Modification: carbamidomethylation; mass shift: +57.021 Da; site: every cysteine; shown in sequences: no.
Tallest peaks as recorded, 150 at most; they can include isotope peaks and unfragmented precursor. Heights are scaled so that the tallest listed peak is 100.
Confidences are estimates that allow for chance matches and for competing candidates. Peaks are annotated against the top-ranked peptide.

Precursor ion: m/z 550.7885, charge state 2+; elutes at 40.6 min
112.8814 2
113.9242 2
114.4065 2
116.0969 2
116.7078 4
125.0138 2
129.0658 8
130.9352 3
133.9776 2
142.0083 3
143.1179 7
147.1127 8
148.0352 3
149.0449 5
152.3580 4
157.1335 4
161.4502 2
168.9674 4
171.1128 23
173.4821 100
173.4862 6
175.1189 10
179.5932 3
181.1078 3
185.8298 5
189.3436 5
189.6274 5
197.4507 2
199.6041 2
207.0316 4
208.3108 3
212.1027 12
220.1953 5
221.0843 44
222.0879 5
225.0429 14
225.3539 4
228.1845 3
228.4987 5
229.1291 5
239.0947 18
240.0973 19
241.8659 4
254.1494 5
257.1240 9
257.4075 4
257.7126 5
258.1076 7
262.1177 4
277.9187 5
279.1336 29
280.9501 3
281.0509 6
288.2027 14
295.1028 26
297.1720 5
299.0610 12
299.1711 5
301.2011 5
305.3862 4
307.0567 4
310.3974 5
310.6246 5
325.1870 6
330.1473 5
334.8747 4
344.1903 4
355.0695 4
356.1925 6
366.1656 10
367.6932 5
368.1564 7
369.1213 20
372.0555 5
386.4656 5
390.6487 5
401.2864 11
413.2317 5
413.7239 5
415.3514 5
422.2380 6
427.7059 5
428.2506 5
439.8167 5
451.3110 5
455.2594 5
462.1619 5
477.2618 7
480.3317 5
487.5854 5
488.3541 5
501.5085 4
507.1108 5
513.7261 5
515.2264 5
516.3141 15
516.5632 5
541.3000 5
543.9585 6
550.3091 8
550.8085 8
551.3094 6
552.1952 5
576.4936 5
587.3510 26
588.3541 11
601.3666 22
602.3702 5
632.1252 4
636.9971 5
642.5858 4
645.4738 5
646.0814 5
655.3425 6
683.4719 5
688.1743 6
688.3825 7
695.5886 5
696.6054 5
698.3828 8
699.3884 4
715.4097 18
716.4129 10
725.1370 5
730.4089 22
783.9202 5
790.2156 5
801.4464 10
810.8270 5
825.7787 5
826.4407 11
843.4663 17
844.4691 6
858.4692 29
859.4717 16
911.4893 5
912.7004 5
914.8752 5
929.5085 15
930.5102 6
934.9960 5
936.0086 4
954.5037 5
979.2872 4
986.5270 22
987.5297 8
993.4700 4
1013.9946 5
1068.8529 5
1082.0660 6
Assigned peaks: [(175.1189, "y1 +R"), (288.2027, "y2 +L"), (401.2864, "y3 +I"), (516.3141, "y4 +D"), (587.3510, "y5 +A"), (715.4097, "y6 +Q"), (843.4663, "y7 +Q"), (422.2380, "y7^2"), (258.1076, "b2 +EQ"), (698.3828, "y6-NH3"), (826.4407, "y7-NH3"), (413.2317, "y7-H2O^2"), (413.7239, "y7-NH3^2"), (954.5037, "y8-NH3"), (477.2618, "y8-H2O^2"), (240.0973, "b2-H2O"), (368.1564, "b3-H2O"), (588.3541, "y5 13C"), (699.3884, "y6-NH3 13C"), (716.4129, "y6 13C"), (844.4691, "y7 13C")]
Sequences that fit:
  EQQQADILR, 99%
Modified residues: none | Formula: C45H77N15O17 | Theoretical neutral mass: 1099.5622 Da | Bonds covered: 7 of 8 | Source protein: Uncharacterized protein (CHLRE_06g278264v5, A0A2K3DPD0) | Order not fixed by the main ion series: E1-Q2
Probably co-isolated: LGAGAEGVQAVK, charge 2, m/z 550.31; its peaks: y1 147.1127, b2 171.1128, b4 299.1711, y6 601.3666, b8 655.3425, y7 730.4089, y8 801.4464, y9 858.4692, y10 929.5085, y11 986.5270

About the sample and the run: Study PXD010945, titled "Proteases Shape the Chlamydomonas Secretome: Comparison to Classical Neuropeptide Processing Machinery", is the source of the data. The sample derives from Chlamydomonas reinhardtii. Conditions of this sample: material: soluble secretome of mating gametes; extract: SDS-PAGE gel slice, tryptic digest. The protease used was trypsin. Measured on Orbitrap Fusion (HCD).